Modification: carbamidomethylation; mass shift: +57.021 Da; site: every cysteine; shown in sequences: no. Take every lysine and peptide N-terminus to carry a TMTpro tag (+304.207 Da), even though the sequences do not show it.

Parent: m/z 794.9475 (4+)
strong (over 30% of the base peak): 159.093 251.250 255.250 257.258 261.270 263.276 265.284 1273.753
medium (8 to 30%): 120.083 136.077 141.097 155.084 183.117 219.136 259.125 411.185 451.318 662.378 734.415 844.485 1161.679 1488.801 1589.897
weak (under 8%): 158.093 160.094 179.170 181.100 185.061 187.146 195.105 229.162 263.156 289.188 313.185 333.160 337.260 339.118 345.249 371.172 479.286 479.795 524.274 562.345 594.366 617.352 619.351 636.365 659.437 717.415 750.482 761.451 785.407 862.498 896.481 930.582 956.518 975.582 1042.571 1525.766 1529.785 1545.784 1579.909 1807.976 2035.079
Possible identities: {"AGQTVTIWAANAGVTASPPTDLIWK": "highly likely"}
Modified residues: only the fixed ones | Elemental formula: C133[13C]14H232N32[15N]4O41 | Theoretical neutral mass: 3175.7527 Da | Error: +2.6 ppm | Share of listed intensity explained: 18% | Bond coverage: 9 of 24 | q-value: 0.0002 | Measured neutral mass: 3175.761 Da | Order taken from the database: A1-T4, A9-A12, G13-S17, P18-L22, I23-W24
Matched peaks: 159.093 -> imm W, 451.318 -> y1+, 662.378 -> b4+, 750.482 -> y3+, 761.451 -> b5+, 844.485 -> b6-H2O+, 862.498 -> b6+, 975.582 -> b7+, 1161.679 -> b8+, 1273.753 -> y8+, 1488.801 -> b12+

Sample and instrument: The material is from Cricetulus griseus. Experimental condition: run type: fraction series; strain: CHO-K1 GS; material: cells; extract: tryptic peptides, high pH reversed-phase fraction; fraction: fraction 4. The peptides result from digestion with trypsin. Acquisition instrument: timsTOF Pro.